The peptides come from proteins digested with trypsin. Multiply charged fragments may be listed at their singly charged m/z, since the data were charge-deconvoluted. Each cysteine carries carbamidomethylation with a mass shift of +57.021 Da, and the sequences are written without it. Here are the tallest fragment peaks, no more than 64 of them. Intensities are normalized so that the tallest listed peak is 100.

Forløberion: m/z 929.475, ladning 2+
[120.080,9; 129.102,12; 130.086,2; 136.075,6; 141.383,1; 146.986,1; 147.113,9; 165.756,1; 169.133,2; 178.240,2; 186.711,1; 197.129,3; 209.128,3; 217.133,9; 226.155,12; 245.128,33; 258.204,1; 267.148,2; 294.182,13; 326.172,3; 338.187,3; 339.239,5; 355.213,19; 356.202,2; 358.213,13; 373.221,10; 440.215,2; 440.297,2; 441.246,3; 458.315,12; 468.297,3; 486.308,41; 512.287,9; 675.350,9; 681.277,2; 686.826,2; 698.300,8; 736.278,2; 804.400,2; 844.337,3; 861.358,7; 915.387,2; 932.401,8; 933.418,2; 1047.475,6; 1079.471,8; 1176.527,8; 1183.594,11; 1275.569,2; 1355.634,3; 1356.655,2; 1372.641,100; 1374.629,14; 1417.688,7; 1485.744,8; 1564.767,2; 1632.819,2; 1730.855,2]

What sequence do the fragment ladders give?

The neutral mass is 1856.935 Da for the 2+ precursor at m/z 929.475.

y ladder as read from the C-terminus, with water plus a proton (19.018) as the base:
y1 147.113: +128.095 = K
y2 294.182: +147.069 = F
y3 441.246: +147.064 = F
y4 512.287: +71.041 = A
y5 675.350: +163.063 = Y
y6 804.400: +129.050 = E
y8 1047.475: +243.075 = maybe D + Q, or E + N; order not shown
y9 1176.527: +129.052 = E
y11 1372.641: +196.114 = maybe P + V; order not shown
y12 1485.744: +113.103 = L/I
y13 1632.819: +147.075 = F
How far from the last y ion to MH+? 225.12 = maybe P + Q; order not shown

From a start of one proton (1.007), the b ions read from the N-terminal end:
b2 226.155: +225.148 = maybe K + P; order not shown
b3 373.221: +147.066 = F
b4 486.308: +113.087 = L/I
b ion 1183.594: +697.286 = residues left unassigned
b ion 1417.688: +234.094 = maybe A + Y, or F + S, or H + P; order not shown
b ion 1564.767: +147.079 = F
Going from the last b ion to the whole peptide (MH+ minus water): 275.17 = maybe F + K; order not shown

Reading, N- to C-terminus: (225.148 Da)FL(196.114 Da)E(243.075 Da)EYAFFK (unresolved stretches are given as masses). I and L are not distinguished.

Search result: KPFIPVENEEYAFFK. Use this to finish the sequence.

225.148 Da is KP, whose residues add up to 225.148.
196.114 Da is PV, whose residues add up to 196.121.
243.075 Da is NE, whose residues add up to 243.086.
Whole peptide: calculated 1856.935 Da, measured 1856.935.

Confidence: 99%
Interpreted peaks: immonium F = 120.080, y1-H2O = 129.102, y1-NH3 = 130.086, immonium Y = 136.075, y1 = 147.113, internal PV-CO = 169.133, internal PV = 197.129, b2-NH3 = 209.128, internal PF-CO = 217.133, b2 = 226.155, internal PF = 245.128, y2 = 294.182, internal PVE = 326.172, b3-H2O = 355.213, b3-NH3 = 356.202, internal PFI = 358.213, b3 = 373.221, internal PVEN = 440.215, y3 = 441.246, a4 = 458.315, b4-H2O = 468.297, b4 = 486.308, y4 = 512.287, y5 = 675.350, y11^2+ = 686.826, internal PVENEE = 698.300, y6 = 804.400, y7 = 933.418, y8 = 1047.475, y9 = 1176.527, b10 = 1183.594, y10 = 1275.569, y11-NH3 = 1355.634, y11 = 1372.641, b12 = 1417.688, y12 = 1485.744, b13 = 1564.767, y13 = 1632.819